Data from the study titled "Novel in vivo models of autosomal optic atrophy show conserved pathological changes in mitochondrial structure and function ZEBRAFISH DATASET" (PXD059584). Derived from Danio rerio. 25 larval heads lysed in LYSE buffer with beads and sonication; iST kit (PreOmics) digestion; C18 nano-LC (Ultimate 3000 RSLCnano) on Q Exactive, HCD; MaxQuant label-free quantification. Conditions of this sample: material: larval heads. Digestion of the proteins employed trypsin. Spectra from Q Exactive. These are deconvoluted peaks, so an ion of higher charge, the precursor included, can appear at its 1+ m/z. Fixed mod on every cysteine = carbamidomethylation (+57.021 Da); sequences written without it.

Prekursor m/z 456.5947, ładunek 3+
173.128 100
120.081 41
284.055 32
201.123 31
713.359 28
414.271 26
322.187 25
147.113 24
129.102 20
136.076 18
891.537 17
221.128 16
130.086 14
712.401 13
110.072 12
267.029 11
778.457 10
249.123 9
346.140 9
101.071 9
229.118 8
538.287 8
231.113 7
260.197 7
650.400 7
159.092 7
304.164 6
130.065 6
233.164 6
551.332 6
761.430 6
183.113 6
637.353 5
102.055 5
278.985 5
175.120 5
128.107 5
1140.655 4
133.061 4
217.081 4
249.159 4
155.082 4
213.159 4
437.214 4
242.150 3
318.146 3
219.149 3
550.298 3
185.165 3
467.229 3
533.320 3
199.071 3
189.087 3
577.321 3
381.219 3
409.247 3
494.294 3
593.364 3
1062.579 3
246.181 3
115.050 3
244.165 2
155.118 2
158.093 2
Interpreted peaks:
147.113 y1 +K
260.197 y2 +L
414.271 y4 +PG
551.332 y5 +H
650.400 y6 +V
778.457 y7 +Q
891.537 y8 +L
229.118 b2 +ID
129.102 y1-H2O
130.086 y1-NH3
761.430 y7-NH3
381.219 y7-NH3^2
201.123 a2
101.071 imm. Q
110.072 imm. H
120.081 imm. F
Possible sequences:
1) IDTFLQVHPGLK: confident, 99%
Mods: none
Calculated mass: 1366.7609 Da
Precursor mass error: +1.0 ppm
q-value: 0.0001
From protein: Regulation of nuclear pre-mRNA domain-containing protein 2 (rprd2a, Q6PGU3)
Protein positions: 644-655
Taxon: Danio rerio
Neutral mass: 1366.762 Da
Order not shown by the fragments: I1-D2, T3-F4, P9-G10